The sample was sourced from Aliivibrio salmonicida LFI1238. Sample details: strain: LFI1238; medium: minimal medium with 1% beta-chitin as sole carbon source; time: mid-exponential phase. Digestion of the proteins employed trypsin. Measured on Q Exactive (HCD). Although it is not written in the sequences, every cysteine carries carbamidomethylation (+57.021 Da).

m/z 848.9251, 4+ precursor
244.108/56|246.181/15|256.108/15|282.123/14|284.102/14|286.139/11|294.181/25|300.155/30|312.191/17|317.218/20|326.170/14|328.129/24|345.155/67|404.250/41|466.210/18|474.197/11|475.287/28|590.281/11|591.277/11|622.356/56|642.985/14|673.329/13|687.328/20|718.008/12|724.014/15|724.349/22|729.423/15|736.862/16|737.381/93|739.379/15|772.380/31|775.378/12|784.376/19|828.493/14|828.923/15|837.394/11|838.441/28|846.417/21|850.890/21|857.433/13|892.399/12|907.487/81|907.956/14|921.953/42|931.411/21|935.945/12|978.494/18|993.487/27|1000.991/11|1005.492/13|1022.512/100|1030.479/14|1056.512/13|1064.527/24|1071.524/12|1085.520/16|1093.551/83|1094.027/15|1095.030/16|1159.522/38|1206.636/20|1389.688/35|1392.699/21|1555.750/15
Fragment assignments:
mz,ion
244.108,b2
246.181,y2
286.139,int(DGL)
294.181,int(TPL-H2O)
300.155,int(LGE)
312.191,int(TPL)
317.218,y3
345.155,b3
404.250,y4
475.287,y5
590.281,int(PLTYD)
622.356,y6
724.349,b12-H2O²⁺
737.381,y7
838.441,y17²⁺
850.890,b14-NH3²⁺
907.487,y9
935.945,b16-NH3²⁺
1000.991,b17²⁺
1005.492,y10-NH3
1022.512,y10
1085.520,b19-NH3²⁺
1093.551,y11
1094.027,b19²⁺
1206.636,y12
1392.699,y14
Peptide candidates: {"WGTPLTYDFEVRDHVALGELADGLDFASAVK": 0.90}
Modified residues: none; Precursor error: -0.3 ppm; Backbone bonds with an ion: 14 of 30; Protein match: Serine--tRNA ligase (serS, B6ENN5); Taxon: Aliivibrio salmonicida; Measured neutral mass: 3391.671 Da